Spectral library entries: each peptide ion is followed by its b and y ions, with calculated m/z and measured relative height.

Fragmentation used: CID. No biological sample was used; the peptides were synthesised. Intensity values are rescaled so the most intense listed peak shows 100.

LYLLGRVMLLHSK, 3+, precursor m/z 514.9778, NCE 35
277.15 13 "b2"; 390.24 6 "b3"; 414.24 2 "y7²⁺"
473.78 1 "b8²⁺"; 484.29 2 "y4"; 503.32 5 "b4"
520.81 3 "y9²⁺"; 577.35 24 "y10²⁺"; 597.37 2 "y5"
633.89 100 "y11²⁺"; 655.39 1 "b11²⁺"; 715.42 11 "y12²⁺"
716.45 3 "b6"

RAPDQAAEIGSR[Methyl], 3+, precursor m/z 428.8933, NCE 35
189.13 2 "y1"; 223.64 3 "y4²⁺"; 276.17 9 "y2"
284.65 2 "b5²⁺"; 288.16 3 "y5²⁺"; 320.16 15 "b6²⁺"
323.68 7 "y6²⁺"; 333.19 61 "y3"; 355.68 34 "b7²⁺"
359.20 3 "y7²⁺"; 420.20 47 "b8²⁺"; 446.27 23 "y4"
476.75 100 "b9²⁺"; 505.26 17 "b10²⁺"; 548.77 5 "b11²⁺"
568.28 3 "b5"; 575.31 20 "y5"; 639.32 8 "b6"
646.35 6 "y6"; 710.36 4 "b7"; 717.39 2 "y7"
839.40 10 "b8"

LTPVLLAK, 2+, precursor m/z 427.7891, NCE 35
215.14 40 "b2"; 320.72 71 "y6²⁺"; 640.44 100 "y6"
741.49 1 "y7"

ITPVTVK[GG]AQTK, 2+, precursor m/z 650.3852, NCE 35
215.14 1 "b2"; 248.16 1 "y2"; 447.26 3 "y4"
526.81 3 "b9²⁺"; 543.32 100 "y9²⁺"; 593.84 7 "y10²⁺"
611.38 3 "b6"; 689.39 12 "y5"; 788.46 2 "y6"
853.51 2 "b7"; 889.51 6 "y7"; 1052.61 2 "b9"
1085.63 5 "y9"

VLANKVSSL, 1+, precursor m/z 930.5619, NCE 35
398.24 6 "b4"; 526.33 27 "b5"; 533.33 8 "y5"
625.40 100 "b6"; 647.37 13 "y6"; 712.44 35 "b7"
718.41 16 "y7"; 799.47 35 "b8"; 831.49 2 "y8"

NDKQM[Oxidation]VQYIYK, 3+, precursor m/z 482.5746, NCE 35
147.11 4 "y1"; 212.13 2 "y3²⁺"; 230.08 11 "b2"
243.62 2 "b4²⁺"; 293.67 4 "y4²⁺"; 310.18 19 "y2"
317.14 19 "b5²⁺"; 358.17 34 "b3"; 366.67 22 "b6²⁺"
407.23 10 "y6²⁺"; 423.26 17 "y3"; 430.70 24 "b7²⁺"
486.23 1 "b4"; 512.23 9 "b8²⁺"; 544.78 15 "y8²⁺"
568.77 7 "b9²⁺"; 586.32 77 "y4"; 608.82 100 "y9²⁺"
633.27 14 "b5"; 650.31 8 "b10²⁺"; 666.34 68 "y10²⁺"
714.38 68 "y5"; 732.33 5 "b6"; 813.45 11 "y6"
860.39 2 "b7"

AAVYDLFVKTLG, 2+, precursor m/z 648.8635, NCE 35
189.12 5 "y2"; 242.15 6 "b3"; 290.17 12 "y3"
389.25 3 "y7²⁺"; 405.21 5 "b4"; 418.27 55 "y4"
446.76 3 "y8²⁺"; 504.28 14 "b9²⁺"; 517.33 37 "y5"
520.24 11 "b5"; 528.29 5 "y9²⁺"; 554.81 45 "b10²⁺"
577.83 12 "y10²⁺"; 611.35 48 "b11²⁺"; 613.34 12 "y11²⁺"
633.32 28 "b6"; 664.40 26 "y6"; 777.49 14 "y7"
780.39 31 "b7"; 879.46 77 "b8"; 892.51 15 "y8"
1007.56 37 "b9"; 1055.58 22 "y9"; 1108.60 100 "b10"
1154.65 3 "y10"

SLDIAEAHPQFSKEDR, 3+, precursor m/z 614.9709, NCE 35
201.12 5 "b2"; 290.15 1 "y2"; 316.15 12 "b3"
429.23 3 "b4"; 500.27 2 "b5"; 503.75 6 "y8²⁺"
572.28 7 "y9²⁺"; 607.80 6 "y10²⁺"; 672.32 15 "y11²⁺"
707.84 53 "y12²⁺"; 764.38 22 "y13²⁺"; 777.38 2 "b14²⁺"
821.89 100 "y14²⁺"; 834.90 2 "b15²⁺"; 837.41 1 "b8"
1006.50 1 "y8"

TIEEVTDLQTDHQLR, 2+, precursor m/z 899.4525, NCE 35
288.20 3 "y2"; 344.18 6 "b3"; 416.26 15 "y3"
473.22 10 "b4"; 505.77 5 "y8²⁺"; 553.32 72 "y4"
563.29 3 "y9²⁺"; 572.29 10 "b5"; 613.81 7 "y10²⁺"
663.34 13 "y11²⁺"; 668.35 23 "y5"; 673.34 7 "b6"
691.83 4 "b12²⁺"; 727.87 19 "y12²⁺"; 755.85 4 "b13²⁺"
769.40 58 "y6"; 788.37 17 "b7"; 792.39 40 "y13²⁺"
812.40 4 "b14²⁺"; 848.93 6 "y14²⁺"; 1010.54 87 "y8"
1029.51 8 "b9"; 1125.56 47 "y9"; 1130.56 2 "b10"
1226.61 100 "y10"; 1245.58 3 "b11"; 1325.68 25 "y11"
1382.64 13 "b12"; 1454.72 7 "y12"; 1510.70 12 "b13"
1583.77 6 "y13"; 1623.79 14 "b14"

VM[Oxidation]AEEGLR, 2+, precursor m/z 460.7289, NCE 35
175.12 2 "y1"; 247.11 15 "b2"; 318.15 6 "b3"
345.22 6 "y3"; 411.19 17 "y7²⁺"; 447.19 4 "b4"
474.27 9 "y4"; 576.23 2 "b5"; 603.31 14 "y5"
674.35 100 "y6"; 746.34 1 "b7"; 821.38 5 "y7"

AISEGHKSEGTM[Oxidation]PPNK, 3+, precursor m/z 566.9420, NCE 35
185.13 3 "b2"; 455.26 4 "y4"; 470.23 4 "b9²⁺"
488.72 1 "y9²⁺"; 549.26 2 "b11²⁺"; 552.77 4 "y10²⁺"
602.30 2 "y5"; 621.30 3 "y11²⁺"; 622.78 2 "b12²⁺"
649.81 12 "y12²⁺"; 703.34 1 "y6"; 714.33 8 "y13²⁺"
723.38 2 "b7"; 757.85 100 "y14²⁺"; 760.37 6 "y7"
776.86 2 "b15²⁺"; 889.41 1 "y8"; 976.44 2 "y9"